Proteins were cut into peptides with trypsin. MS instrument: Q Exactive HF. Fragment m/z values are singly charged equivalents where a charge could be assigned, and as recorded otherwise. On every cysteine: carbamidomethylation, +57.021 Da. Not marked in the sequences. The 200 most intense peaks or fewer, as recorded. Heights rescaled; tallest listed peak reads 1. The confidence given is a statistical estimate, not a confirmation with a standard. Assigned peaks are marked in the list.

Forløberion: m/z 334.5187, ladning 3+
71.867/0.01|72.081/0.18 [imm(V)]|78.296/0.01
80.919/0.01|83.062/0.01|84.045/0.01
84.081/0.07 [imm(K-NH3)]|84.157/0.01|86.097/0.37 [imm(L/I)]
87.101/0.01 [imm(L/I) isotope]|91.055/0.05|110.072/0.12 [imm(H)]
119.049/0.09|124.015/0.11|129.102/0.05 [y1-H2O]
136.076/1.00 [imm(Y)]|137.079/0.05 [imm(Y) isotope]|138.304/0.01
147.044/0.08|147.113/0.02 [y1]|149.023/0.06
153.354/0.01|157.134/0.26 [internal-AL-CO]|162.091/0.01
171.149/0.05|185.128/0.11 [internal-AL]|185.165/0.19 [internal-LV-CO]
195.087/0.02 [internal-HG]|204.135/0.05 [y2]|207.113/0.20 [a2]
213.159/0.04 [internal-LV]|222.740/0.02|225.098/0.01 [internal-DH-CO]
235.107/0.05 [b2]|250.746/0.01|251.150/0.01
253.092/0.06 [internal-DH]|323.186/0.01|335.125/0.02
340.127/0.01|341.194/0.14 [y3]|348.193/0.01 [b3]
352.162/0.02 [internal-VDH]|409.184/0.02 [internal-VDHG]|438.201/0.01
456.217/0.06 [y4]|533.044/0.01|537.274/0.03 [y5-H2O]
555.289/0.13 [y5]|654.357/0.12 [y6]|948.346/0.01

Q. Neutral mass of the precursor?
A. (m/z − 1.00728) × 3 = 1000.534 Da.

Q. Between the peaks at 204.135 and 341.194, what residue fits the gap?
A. Here the gap is 137.059, a match for histidine (H) with its residue mass of 137.059.

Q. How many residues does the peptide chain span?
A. It has 9 residues.

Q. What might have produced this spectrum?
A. {"YALVVDHGK": 0.99}